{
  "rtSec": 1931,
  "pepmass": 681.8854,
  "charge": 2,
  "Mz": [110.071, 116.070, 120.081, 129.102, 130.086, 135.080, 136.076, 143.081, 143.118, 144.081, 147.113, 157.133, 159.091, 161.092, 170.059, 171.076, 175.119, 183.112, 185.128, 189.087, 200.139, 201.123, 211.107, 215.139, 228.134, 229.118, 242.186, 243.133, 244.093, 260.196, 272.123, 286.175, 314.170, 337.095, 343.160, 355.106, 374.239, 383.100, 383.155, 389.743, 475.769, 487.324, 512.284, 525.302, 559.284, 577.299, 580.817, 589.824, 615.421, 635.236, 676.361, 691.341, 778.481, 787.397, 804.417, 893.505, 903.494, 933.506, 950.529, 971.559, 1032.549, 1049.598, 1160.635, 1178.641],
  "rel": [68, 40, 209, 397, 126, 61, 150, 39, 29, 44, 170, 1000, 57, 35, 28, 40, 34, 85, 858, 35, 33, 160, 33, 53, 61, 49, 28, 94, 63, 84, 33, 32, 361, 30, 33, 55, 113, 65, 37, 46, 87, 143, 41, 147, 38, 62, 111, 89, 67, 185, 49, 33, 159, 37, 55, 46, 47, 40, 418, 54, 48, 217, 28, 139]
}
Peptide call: ALEVGDYKINLK [99%]
Modified residues: none
Formula: C62H103N15O19
Theoretical neutral mass: 1361.7555 Da
Error: +0.6 ppm
Bond coverage: 10 of 11
Taxon: Homo sapiens
Peak assignments:
129.102 → y1-H2O
130.086 → y1-NH3
136.076 → imm(Y)
147.113 → y1
157.133 → a2
185.128 → b2
200.139 → int. IN-CO
201.123 → int. EV-CO
211.107 → int. EV-H2O
215.139 → int. LE-CO
228.134 → int. IN
229.118 → int. EV
242.186 → y2-H2O
243.133 → int. LE
260.196 → y2
272.123 → int. VGD
286.175 → a3
314.170 → b3
374.239 → y3
389.743 → y6^2+
475.769 → y8^2+
487.324 → y4
525.302 → y9^2+
580.817 → y10-H2O^2+
589.824 → y10^2+
615.421 → y5
778.481 → y6
893.505 → y7
933.506 → y8-NH3
950.529 → y8
1049.598 → y9
1160.635 → y10-H2O
1178.641 → y10

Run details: Species sampled: Homo sapiens. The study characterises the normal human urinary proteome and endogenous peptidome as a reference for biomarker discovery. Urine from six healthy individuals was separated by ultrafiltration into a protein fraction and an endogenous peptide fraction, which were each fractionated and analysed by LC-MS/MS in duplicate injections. Sample conditions: material: urine; clinical group: healthy; extract: protein fraction (ultrafiltration retentate, digested); fraction: fraction 6; method: LC-MS/MS, Q Exactive. The technique used to fragment the peptides was HCD.